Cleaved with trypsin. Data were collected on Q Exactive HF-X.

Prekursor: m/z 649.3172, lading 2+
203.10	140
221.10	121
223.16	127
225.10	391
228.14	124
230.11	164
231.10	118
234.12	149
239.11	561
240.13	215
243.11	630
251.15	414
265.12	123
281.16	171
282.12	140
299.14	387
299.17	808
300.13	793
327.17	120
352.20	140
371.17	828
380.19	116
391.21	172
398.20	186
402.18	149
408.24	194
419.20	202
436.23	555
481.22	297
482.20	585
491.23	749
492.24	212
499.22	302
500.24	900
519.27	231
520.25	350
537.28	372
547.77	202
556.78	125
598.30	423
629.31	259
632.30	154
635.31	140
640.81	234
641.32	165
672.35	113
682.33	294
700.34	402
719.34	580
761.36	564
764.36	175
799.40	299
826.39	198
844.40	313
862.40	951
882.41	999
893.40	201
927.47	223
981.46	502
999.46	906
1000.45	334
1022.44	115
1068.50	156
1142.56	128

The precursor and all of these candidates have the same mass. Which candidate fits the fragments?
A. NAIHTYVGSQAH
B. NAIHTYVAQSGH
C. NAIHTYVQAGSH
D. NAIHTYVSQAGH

Option C: NAIHTYVQAGSH. b and y ion matches: 13 for A, 14 for B, 17 for C and 13 for D.

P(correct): 99%
Interpreted peaks: 243.11 is y2, 300.13 is y3, 371.17 is y4, 499.22 is y5, 598.30 is y6, 761.36 is y7, 862.40 is y8, 999.46 is y9, 500.24 is y9^2, 556.78 is y10^2, 299.17 is b3, 436.23 is b4, 537.28 is b5, 700.34 is b6, 799.40 is b7, 927.47 is b8, 1142.56 is b11, 225.10 is y2-H2O, 282.12 is y3-H2O, 481.22 is y5-H2O, 482.20 is y5-NH3, 844.40 is y8-H2O, 491.23 is y9-H2O^2, 547.77 is y10-H2O^2, 281.16 is b3-H2O, 419.20 is b4-NH3, 519.27 is b5-H2O, 520.25 is b5-NH3, 682.33 is b6-H2O, 391.21 is b7-H2O^2, 981.46 is b9-NH3, 672.35 is a6, 640.81 is prec-NH3^2, 251.15 is internal-IH, 265.12 is internal-TY, 352.20 is internal-IHT, 402.18 is internal-HTY